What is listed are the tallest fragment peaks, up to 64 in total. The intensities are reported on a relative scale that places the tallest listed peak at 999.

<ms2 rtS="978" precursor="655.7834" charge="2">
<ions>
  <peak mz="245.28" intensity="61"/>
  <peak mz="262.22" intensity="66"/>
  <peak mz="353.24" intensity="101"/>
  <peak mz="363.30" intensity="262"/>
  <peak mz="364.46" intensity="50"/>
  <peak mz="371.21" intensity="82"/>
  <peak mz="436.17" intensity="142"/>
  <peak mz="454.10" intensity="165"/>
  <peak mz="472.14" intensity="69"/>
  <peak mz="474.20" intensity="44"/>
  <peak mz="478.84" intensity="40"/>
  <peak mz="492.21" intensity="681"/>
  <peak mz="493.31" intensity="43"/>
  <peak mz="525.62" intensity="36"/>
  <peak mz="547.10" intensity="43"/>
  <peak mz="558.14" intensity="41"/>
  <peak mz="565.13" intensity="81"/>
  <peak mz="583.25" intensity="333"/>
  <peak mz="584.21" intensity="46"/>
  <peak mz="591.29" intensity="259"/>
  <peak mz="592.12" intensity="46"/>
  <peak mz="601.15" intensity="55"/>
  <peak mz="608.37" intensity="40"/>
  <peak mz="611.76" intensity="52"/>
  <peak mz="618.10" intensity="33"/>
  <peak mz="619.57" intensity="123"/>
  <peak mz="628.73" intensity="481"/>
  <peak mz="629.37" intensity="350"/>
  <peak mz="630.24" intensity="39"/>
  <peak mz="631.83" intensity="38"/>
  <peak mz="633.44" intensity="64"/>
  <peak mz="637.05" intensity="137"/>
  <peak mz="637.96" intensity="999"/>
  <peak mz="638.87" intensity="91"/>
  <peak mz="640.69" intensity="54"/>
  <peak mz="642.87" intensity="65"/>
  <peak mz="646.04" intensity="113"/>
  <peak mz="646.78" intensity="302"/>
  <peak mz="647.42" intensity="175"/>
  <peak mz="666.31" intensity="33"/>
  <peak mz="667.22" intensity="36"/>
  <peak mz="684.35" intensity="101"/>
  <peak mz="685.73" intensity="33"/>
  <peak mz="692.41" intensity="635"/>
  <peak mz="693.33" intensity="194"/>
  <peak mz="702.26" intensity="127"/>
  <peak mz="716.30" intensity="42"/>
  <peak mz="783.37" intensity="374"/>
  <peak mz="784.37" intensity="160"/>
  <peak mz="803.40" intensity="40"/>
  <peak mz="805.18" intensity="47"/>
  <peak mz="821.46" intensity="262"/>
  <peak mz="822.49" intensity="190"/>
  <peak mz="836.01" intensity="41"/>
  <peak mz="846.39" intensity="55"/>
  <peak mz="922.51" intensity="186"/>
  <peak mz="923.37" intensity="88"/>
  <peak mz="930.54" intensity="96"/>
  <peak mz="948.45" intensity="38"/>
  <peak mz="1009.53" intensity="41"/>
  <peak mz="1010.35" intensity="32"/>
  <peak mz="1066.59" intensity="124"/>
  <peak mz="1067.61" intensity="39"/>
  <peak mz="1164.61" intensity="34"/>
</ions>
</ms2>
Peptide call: EDGSTETVETDK
Match confidence: 0.99
Molecular formula: C51H83N13O27
Calculated mass: 1309.5521 Da
Precursor error: +0.1 ppm
Cleavages seen: 8 of 11
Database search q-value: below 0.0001
Observed mass: 1309.552 Da
Stretches of unproven order: E1-D2, T7-V8, D11-K12
What each peak is: y2+ +DK 262.22; y3+ +T 363.30; y4+ +E 492.21; y6+ +TV 692.41; y7+ +E 821.46; y8+ +T 922.51; y9+ +S 1009.53; y10+ +G 1066.59; b9+ 948.45; y4-H2O+ 474.20; y7-H2O+ 803.40; b4-H2O+ 371.21; b5-H2O+ 472.14; b7-H2O+ 702.26; y5+ or y11++ 591.29; p-H2O++ 646.78; y3+ isotope 364.46; y4+ isotope 493.31; y6+ isotope 693.33; y8+ isotope 923.37; y9+ isotope 1010.35; y10+ isotope 1067.61

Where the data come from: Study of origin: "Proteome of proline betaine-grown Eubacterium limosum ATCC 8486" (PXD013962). Sample organism: Eubacterium limosum. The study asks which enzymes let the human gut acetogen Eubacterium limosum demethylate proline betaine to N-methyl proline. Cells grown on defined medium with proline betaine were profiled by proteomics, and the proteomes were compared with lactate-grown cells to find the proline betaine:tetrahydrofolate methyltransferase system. Sample details: strain: ATCC 8486; material: cells; medium: defined medium with 50 mM proline betaine; treatment: growth substrate proline betaine. The protease used was trypsin. What were the spectra measured on? Orbitrap Fusion. Fragment tolerance: 0.5 m/z.